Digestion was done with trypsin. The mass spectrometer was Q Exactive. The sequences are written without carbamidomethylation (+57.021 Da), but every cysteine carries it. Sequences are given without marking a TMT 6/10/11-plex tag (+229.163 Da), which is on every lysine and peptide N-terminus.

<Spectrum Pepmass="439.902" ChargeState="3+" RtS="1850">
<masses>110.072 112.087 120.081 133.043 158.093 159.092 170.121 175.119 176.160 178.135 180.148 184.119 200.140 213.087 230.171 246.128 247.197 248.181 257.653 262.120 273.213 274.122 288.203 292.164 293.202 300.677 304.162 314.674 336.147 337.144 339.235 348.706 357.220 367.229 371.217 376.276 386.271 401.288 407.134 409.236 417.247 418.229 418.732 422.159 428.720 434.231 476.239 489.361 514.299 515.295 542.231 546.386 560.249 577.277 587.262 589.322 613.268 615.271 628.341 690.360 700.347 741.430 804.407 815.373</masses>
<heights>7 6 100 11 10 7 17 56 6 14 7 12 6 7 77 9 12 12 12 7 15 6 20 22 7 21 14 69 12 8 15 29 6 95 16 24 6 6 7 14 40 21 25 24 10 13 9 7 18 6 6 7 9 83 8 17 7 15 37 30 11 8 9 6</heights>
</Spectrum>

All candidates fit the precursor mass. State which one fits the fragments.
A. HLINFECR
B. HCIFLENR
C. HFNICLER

Select C (HFNICLER).

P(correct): 99%
Marked peaks:
imm F 120.081
b1 367.229
y4 577.277
intact tag 230.171
b3++ 314.674
y1 175.119
y3 417.247
b3 628.341
y5 690.360
b2 514.299
b4++ 371.217
a1 339.235
y2 304.162
p-NH3+++ 434.231
b1++ 184.119
b2++ 257.653
imm C(cam) 133.043
y1-NH3 158.093
y6 804.407
internal IC-CO 246.128
y7++ 476.239
y4-NH3 560.249
b4 741.430
imm H 110.072
internal FN 262.120
internal IC 274.122
imm R-NH3 112.087